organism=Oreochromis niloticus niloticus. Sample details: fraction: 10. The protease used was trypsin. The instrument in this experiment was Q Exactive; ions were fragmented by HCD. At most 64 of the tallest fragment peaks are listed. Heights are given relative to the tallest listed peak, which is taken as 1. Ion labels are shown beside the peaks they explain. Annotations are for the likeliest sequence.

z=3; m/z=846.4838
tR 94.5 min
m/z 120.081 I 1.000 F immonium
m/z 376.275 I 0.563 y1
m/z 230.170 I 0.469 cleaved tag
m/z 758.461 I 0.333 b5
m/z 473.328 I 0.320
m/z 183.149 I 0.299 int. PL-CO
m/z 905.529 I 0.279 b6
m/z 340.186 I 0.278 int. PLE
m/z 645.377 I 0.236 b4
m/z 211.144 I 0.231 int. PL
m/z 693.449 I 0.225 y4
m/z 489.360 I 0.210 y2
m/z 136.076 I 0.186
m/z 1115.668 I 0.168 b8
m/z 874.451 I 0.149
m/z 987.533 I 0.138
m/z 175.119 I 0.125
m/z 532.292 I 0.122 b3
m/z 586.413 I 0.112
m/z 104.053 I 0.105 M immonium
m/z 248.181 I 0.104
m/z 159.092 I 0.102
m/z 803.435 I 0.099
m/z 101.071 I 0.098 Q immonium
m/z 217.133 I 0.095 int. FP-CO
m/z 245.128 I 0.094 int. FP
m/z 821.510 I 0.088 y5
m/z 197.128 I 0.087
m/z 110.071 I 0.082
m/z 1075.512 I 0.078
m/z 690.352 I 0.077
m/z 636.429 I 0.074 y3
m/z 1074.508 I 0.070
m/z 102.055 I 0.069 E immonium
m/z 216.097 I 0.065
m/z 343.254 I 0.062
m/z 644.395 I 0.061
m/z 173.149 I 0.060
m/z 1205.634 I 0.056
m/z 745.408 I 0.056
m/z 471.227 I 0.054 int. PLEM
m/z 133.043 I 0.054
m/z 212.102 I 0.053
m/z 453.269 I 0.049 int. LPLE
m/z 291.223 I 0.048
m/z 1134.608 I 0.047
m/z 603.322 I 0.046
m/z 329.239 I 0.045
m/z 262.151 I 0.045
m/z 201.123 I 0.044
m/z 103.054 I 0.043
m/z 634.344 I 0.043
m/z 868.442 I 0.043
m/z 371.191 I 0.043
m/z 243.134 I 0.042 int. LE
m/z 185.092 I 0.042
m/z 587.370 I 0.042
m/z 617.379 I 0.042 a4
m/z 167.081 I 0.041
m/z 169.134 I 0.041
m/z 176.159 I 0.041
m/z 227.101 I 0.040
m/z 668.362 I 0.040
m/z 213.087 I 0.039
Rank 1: [TMT6plex]-NSTIIFPLPLEMMQGFIK[TMT6plex]
Estimated confidence: 99%
Formula: C113[13C]8H195N23[15N]2O29S2; Theoretical neutral mass: 2536.4203 Da; Error: +3.6 ppm; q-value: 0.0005; Source protein: Stomatin (I3KYJ3); Taxon: Oreochromis niloticus; Observed mass: 2536.430 Da